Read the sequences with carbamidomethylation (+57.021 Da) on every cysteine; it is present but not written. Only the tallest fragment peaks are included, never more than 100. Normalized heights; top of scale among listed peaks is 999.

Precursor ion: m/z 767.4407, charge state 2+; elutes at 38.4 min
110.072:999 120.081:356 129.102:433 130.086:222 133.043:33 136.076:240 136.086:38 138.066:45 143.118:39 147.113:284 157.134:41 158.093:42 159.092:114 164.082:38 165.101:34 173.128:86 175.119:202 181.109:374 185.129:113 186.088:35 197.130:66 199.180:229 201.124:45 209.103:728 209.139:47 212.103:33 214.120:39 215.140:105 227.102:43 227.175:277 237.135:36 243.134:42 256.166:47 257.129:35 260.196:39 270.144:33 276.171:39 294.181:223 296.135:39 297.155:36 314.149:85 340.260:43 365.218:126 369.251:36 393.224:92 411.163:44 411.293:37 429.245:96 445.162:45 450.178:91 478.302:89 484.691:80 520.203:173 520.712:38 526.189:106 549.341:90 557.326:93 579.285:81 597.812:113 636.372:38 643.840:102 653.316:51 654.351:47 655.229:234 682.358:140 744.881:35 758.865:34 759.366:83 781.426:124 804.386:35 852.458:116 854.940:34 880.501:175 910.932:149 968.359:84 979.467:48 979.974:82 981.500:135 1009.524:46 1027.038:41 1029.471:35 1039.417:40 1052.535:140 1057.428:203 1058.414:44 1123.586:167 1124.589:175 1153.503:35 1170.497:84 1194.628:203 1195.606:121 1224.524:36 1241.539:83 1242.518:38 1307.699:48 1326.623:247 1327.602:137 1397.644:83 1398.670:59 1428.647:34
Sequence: LLIAAAEAVHQIER
Match confidence: 99%
Theoretical neutral mass: 1532.8675 Da
Share of listed intensity explained: 29%
Precursor neutral mass: 1532.867 Da
Assignments: 110.072 imm. H, 158.093 y1-NH3, 175.119 y1, 199.180 a2, 227.175 b2, 256.166 IAA internal, 340.260 b3, 411.293 b4, 597.812 y11^2+, 654.351 y12^2+, 682.358 y5, 781.426 y6, 852.458 y7, 981.500 y8, 1052.535 y9, 1123.586 y10, 1124.589 y10 13C, 1194.628 y11, 1307.699 y12

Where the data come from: Protease for the digest: trypsin. The instrument was Q Exactive HF, and the fragmentation method was HCD.